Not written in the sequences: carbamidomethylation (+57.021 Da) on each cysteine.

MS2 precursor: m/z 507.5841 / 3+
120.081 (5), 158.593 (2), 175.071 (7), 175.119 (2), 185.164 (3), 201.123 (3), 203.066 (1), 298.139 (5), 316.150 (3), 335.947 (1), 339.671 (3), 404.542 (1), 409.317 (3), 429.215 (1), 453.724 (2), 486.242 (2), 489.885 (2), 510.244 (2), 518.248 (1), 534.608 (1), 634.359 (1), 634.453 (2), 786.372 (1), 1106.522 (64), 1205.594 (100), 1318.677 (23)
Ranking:
  DSIVAELDREMSR | 99%
PTMs: none
Monoisotopic mass: 1519.7301 Da
Error: +0.3 ppm
Explained intensity: 89%
Backbone bonds with an ion: 7 of 12
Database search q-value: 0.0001
From protein: Coatomer subunit epsilon (COPE, O14579)
Residues: 98-110
Neutral mass: 1519.730 Da
Stretches of unproven order: D1-S2, L7-D8, R9-S12
Ions assigned:
1205.594 y10
1106.522 y9
1318.677 y11
175.071 a2
298.139 b3-H2O
339.671 y5++
316.150 b3
201.123 SI internal
453.724 y7++
175.119 y1
203.066 b2
518.248 y8++

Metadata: The specimen is from Homo sapiens. The study identifies interaction partners of the ER protein PDZD8 and of Protrudin (ZFYVE27) to characterise an ER–late endosome membrane contact site. Endogenous proteins were immunoprecipitated from crosslinked HCT116 cells with anti-PDZD8 or anti-Protrudin antibodies, or without antibody as control, in three biological replicates each, and analysed by label-free mass spectrometry. The sample: strain: HCT116; material: cells; treatment: DSP crosslinking; extract: immunoprecipitation, on-bead tryptic digest. Digestion of the proteins employed trypsin. What were the spectra measured on? Q Exactive Plus. The software merged each recognised isotope cluster into one peak at charge 1.